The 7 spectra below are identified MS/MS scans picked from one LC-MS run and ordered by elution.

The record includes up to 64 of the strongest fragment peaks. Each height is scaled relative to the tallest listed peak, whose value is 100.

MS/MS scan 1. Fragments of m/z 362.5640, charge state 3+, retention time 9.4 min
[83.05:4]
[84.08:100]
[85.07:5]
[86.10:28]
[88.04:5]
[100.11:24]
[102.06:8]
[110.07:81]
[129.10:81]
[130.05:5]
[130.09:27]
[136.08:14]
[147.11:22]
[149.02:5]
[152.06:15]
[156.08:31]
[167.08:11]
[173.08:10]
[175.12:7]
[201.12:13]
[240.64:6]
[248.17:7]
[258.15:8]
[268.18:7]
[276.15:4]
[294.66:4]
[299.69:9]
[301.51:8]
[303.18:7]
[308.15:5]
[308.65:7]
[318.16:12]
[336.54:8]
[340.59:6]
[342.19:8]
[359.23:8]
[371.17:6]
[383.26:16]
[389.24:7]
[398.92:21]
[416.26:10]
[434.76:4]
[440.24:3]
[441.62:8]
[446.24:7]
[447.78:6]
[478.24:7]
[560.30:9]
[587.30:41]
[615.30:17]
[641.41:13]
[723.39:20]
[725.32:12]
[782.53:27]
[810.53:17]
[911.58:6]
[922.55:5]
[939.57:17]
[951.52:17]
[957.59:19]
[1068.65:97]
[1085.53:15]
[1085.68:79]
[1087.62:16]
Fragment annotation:
- 147.11: y1 +K
- 276.15: y2 +E
- 389.24: y3 +L
- 957.59: y8
- 810.53: b7
- 939.57: b8 +E
- 129.10: y1-H2O
- 130.09: y1-NH3
- 258.15: y2-H2O
- 268.18: b2-NH3
- 248.17: b4-NH3++
- 922.55: b8-NH3
- 782.53: a7
- 911.58: a8
- 1085.68: parent
- 84.08: imm. K-NH3
- 86.10: imm. L/I
- 102.06: imm. E
Rank 1: KRVKANLEK, probability 90%

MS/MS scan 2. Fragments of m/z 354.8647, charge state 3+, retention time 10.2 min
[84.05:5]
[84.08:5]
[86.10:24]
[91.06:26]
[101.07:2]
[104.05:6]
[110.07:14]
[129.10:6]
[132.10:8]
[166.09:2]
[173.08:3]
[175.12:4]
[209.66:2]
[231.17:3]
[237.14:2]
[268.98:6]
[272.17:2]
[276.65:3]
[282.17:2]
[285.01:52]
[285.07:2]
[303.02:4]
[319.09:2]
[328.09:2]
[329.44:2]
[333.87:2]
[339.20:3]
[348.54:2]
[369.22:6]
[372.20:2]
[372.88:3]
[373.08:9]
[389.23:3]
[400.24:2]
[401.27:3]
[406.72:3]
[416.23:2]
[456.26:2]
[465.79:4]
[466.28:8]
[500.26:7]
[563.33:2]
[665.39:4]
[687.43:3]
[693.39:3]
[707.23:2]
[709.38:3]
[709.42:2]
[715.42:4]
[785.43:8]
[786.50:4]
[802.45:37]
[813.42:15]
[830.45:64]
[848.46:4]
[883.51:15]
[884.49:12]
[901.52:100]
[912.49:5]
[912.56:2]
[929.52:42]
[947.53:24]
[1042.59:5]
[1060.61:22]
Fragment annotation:
- 175.12: y1 +R
- 272.17: y2 +P
- 369.22: y3 +P
- 466.28: y4 +P
- 563.33: y5 +P
- 282.17: y5++
- 372.20: b3 +SRQ
- 500.26: b4 +Q
- 84.05: imm. Q-NH3
- 101.07: imm. Q
Rank 1: SRQQPPPPR, probability 90%

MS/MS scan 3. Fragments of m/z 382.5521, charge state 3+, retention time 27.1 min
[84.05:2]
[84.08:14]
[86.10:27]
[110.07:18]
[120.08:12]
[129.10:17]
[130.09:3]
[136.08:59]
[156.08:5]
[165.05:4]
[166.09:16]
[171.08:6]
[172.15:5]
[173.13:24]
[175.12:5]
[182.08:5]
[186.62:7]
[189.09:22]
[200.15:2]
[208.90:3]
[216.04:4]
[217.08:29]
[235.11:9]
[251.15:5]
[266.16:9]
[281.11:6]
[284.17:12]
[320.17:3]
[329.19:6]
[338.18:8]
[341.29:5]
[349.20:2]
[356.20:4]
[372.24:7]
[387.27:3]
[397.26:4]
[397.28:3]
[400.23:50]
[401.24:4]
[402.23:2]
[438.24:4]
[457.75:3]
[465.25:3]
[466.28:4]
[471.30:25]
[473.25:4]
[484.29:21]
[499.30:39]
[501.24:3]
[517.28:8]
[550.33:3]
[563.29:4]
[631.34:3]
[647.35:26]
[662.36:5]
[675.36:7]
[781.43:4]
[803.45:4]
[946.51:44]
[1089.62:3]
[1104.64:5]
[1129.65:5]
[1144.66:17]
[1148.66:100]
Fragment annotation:
- 284.17: y2 +HK
- 397.26: y3 +L
- 484.29: y4 +S
- 647.35: y5 +Y
- 329.19: b3 +ART
- 400.23: b4 +A
- 499.30: b5 +V
- 662.36: b6 +Y
- 129.10: y1-H2O
- 130.09: y1-NH3
- 266.16: y2-H2O
- 200.15: a2
- 372.24: a4
- 471.30: a5
- 320.17: int SLH-H2O
- 338.18: int SLH
- 501.24: int YSLH
- 84.08: imm. K-NH3
- 86.10: imm. L/I
- 110.07: imm. H
- 136.08: imm. Y
Rank 1: ARTAVYSLHK, probability 99%

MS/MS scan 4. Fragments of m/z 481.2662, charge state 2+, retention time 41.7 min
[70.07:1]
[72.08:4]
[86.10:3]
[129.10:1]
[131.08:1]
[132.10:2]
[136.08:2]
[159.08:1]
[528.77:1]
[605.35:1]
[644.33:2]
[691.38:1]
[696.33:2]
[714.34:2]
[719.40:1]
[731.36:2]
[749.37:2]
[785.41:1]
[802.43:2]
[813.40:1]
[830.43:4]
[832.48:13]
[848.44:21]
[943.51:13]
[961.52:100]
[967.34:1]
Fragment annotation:
- 132.10: y1 +L
- 605.35: y5
- 832.48: y7 +AR
- 644.33: b5
- 731.36: b6 +S
- 830.43: b7 +V
- 714.34: b6-NH3
- 813.40: b7-NH3
- 802.43: a7
- 961.52: parent
- 72.08: imm. V
- 86.10: imm. L/I
Rank 1: EARMRSVL, probability 99%

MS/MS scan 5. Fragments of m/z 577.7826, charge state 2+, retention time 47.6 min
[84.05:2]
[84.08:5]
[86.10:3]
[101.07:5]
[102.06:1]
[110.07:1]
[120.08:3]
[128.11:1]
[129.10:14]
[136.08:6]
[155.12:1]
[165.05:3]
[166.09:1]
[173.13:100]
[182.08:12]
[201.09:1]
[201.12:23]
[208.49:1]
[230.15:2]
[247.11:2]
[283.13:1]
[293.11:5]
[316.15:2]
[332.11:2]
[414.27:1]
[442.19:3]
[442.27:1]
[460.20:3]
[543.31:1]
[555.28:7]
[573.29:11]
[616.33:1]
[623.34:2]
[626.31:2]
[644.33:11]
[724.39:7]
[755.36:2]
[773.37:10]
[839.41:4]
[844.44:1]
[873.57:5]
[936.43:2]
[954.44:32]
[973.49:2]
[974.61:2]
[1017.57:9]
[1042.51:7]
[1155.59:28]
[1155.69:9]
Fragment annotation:
- 182.08: y1 +Y
- 623.34: y5
- 724.39: y6 +T
- 839.41: y7 +D
- 954.44: y8 +D
- 201.12: b2 +TV
- 316.15: b3 +D
- 844.44: b8
- 973.49: b9 +E
- 293.11: y2-H2O
- 936.43: y8-H2O
- 173.13: a2
- 201.09: int AE
- 230.15: int TK
- 332.11: int DDT
- 414.27: int TKLA
- 442.27: int KLAE
- 460.20: int DDTK
- 84.05: imm. E-H2O
- 84.08: imm. K-NH3
- 86.10: imm. L/I
- 102.06: imm. E
- 136.08: imm. Y
Rank 1: TVDDTKLAEY, probability 99%

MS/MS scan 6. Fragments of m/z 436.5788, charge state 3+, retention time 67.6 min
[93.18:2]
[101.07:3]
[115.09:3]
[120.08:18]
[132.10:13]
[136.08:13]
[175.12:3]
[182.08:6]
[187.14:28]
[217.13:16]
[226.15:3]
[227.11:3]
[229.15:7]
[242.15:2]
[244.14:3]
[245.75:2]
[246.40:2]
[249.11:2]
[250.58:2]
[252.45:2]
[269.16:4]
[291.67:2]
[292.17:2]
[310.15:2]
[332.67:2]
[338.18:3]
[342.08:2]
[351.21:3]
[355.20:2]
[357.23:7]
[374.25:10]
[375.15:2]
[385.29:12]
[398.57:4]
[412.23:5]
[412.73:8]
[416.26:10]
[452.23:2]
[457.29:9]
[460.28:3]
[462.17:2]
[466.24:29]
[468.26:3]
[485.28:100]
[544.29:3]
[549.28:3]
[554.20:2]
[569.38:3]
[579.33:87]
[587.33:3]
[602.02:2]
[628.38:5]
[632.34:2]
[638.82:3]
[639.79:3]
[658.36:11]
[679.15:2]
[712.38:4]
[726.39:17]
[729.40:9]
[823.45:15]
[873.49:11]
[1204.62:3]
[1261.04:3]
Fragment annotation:
- 182.08: y1 +Y
- 338.18: y2 +R
- 466.24: y3 +Q
- 579.33: y4 +L
- 726.39: y5 +F
- 823.45: y6 +P
- 412.23: y6++
- 244.14: b2 +SR
- 357.23: b3 +L
- 485.28: b4 +Q
- 291.67: b5++ +P
- 729.40: b6 +F
- 227.11: b2-NH3
- 468.26: b4-NH3
- 712.38: b6-NH3
- 457.29: a4
- 242.15: int LQ
- 101.07: imm. Q
- 120.08: imm. F
- 136.08: imm. Y
Rank 1: SRLQPFLQRY, probability 99%

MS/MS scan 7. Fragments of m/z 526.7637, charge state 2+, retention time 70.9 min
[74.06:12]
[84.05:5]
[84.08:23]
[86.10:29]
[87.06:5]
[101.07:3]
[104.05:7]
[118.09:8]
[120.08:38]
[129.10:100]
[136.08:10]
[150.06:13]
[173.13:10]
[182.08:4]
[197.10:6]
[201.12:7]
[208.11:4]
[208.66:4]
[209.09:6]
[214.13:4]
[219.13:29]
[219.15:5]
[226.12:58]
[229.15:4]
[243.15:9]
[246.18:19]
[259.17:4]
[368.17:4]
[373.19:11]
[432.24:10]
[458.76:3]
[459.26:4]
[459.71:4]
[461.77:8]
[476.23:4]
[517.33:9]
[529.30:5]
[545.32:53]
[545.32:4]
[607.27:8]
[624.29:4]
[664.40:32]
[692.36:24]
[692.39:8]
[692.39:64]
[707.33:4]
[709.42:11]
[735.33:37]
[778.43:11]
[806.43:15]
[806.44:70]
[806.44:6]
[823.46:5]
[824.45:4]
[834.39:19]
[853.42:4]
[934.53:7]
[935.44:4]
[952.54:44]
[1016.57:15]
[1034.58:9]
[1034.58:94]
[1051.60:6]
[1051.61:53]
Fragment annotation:
- 118.09: y1 +V
- 219.13: y2 +T
- 214.13: b2 +GR
- 476.23: b4 +FD
- 607.27: b5 +M
- 735.33: b6 +Q
- 368.17: b6++
- 834.39: b7 +V
- 935.44: b8 +T
- 201.12: y2-H2O
- 197.10: b2-NH3
- 459.71: b8-NH3++
- 707.33: a6
- 74.06: imm. T
- 84.05: imm. Q-NH3
- 101.07: imm. Q
- 104.05: imm. M
- 120.08: imm. F
Rank 1: GRFDMQVTV, probability 99%
Likely also present: GRAFLFNKV [z=2] - y2 246.18, b4 432.24, b5 545.32, b6 692.39, b7 806.43, b8 934.53

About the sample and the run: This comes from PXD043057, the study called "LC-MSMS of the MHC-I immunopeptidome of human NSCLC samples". Material from Homo sapiens was analysed. Experimental condition: material: lung tumor tissue; clinical group: non-small cell lung carcinoma; extract: MHC class I immunoprecipitation (W6/32), eluted peptides. Digestion enzyme: none used. Mass spectrometer: orbitrap.